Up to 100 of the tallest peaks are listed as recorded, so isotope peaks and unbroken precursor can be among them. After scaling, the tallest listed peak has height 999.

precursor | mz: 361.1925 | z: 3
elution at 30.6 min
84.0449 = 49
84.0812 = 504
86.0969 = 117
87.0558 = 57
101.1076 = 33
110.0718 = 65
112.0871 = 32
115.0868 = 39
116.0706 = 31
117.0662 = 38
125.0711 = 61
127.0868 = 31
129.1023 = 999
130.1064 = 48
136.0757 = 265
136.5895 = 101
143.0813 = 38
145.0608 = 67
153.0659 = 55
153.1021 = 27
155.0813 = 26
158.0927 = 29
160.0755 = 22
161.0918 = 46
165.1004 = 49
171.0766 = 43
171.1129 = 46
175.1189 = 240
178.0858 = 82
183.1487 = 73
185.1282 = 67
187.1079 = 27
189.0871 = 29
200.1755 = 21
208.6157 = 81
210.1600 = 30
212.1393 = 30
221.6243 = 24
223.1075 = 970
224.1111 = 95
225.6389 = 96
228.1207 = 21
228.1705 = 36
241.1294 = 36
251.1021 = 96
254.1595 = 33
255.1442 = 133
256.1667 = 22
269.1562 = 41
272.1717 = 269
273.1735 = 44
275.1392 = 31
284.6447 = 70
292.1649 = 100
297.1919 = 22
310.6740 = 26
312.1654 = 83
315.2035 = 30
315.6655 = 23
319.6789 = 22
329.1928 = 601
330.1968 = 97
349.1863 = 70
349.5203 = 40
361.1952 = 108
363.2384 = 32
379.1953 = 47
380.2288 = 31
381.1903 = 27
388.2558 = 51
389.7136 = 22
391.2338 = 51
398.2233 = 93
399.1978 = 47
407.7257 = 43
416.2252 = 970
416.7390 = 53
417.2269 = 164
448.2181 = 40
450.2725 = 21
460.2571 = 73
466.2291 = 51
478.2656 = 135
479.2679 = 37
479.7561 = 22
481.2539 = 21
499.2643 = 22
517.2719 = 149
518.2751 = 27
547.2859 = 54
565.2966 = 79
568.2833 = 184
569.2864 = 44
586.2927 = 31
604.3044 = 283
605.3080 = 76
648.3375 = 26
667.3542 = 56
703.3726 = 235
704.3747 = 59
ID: SYKVSTSGPR (very high)
Modifications: none
Mass error: -0.6 ppm
Source protein: Keratin, type II cytoskeletal 8 (KRT8, P05787)
Protein positions: 9-18
Taxon: Homo sapiens
Observed mass: 1080.556 Da
Order taken from the database: S1-Y2
Peak assignments: y4 (416.2252) | a2 (223.1075) | y3 (329.1928) | immonium K-NH3 (84.0812) | y6 (604.3044) | y2 (272.1717) | immonium Y (136.0757) | y1 (175.1189) | y7 (703.3726) | y4 isotope (417.2269) | y5 (517.2719) | b4 (478.2656) | y2-NH3 (255.1442) | p 3+ (361.1952) | y2 2+ (136.5895) | int YK (292.1649) | y3 isotope (330.1968) | b2 (251.1021) | a2 isotope (224.1111) | y3-NH3 (312.1654) | y4 2+ (208.6157) | b5 (565.2966) | y6 isotope (605.3080) | b4-H2O (460.2571) | int SG (145.0608) | y7 isotope (704.3747) | b5-H2O (547.2859) | int YKV (391.2338) | y3 2+ (165.1004) | b3 (379.1953) | y4-NH3 (399.1978) | int ST-CO (161.0918) | y2 isotope (273.1735) | y8-NH3 2+ (407.7257) | int ST-H2O (171.0766) | int SG-CO (117.0662) | b4 isotope (479.2679) | int KV (228.1705) | immonium K (101.1076) | y2-H2O (254.1595) | immonium R-NH3 (112.0871) | y6-H2O (586.2927) | int GP-CO (127.0868) | int KVS (315.2035) | int ST (189.0871) | y1-NH3 (158.0927) | y5 isotope (518.2751) | int VS (187.1079) | int GP (155.0813) | b6-H2O (648.3375) | y5-H2O (499.2643) | int KVS-H2O (297.1919) | a4 (450.2725) | int KV-CO (200.1755)

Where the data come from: Organisms in this study: Homo sapiens and Mus musculus. Protease used: trypsin. The experiment used Q Exactive as its mass spectrometer.